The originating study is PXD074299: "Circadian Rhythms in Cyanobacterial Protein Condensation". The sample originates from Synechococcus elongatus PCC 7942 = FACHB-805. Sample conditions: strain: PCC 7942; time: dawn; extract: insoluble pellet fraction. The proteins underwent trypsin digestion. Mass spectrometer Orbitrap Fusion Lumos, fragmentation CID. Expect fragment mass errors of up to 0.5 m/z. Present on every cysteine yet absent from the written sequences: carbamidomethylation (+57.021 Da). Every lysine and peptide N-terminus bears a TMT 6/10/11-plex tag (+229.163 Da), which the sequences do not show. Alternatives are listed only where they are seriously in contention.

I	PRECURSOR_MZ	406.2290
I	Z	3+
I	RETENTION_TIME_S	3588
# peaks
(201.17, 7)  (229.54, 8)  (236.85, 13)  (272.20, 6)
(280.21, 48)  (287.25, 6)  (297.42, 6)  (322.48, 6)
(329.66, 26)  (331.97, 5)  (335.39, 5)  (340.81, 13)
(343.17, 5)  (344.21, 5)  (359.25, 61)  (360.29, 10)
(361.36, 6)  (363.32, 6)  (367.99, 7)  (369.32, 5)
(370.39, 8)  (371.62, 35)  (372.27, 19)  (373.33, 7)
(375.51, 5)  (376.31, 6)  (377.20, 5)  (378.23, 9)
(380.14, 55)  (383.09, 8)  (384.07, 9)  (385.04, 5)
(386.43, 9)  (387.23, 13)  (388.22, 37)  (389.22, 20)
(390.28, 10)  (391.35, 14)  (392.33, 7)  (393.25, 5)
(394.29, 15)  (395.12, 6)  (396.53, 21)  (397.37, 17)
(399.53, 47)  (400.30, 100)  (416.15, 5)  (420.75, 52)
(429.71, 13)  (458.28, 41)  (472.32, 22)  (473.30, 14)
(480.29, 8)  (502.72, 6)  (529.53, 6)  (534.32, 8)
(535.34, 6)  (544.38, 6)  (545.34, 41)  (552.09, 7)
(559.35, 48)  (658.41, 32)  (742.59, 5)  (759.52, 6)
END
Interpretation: ADEITVSPR
Reliability: secure, 99%
Chemical formula: C49[13C]4H90N13[15N]O18 | Calculated mass: 1215.6662 Da | Explained intensity: 55% | Bonds covered: 5 of 8 | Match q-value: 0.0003 | Protein match: Photosystem I reaction center subunit III (psaF, P31083) | Protein positions: 151-159 | Taxon: Synechococcus sp. | Residues whose order the peaks leave open: A1-E3, P8-R9
Assignments:
y4^2: 229.54
y2: 272.20
y5^2: 280.21
b4^2: 329.66
y3: 359.25
y3+i: 360.29
b5^2: 380.14
a2: 388.22
precursor-18^3: 400.30
b6-18^2: 420.75
b6^2: 429.71
y4: 458.28
b3: 545.34
y5: 559.35
b4: 658.41
b5: 759.52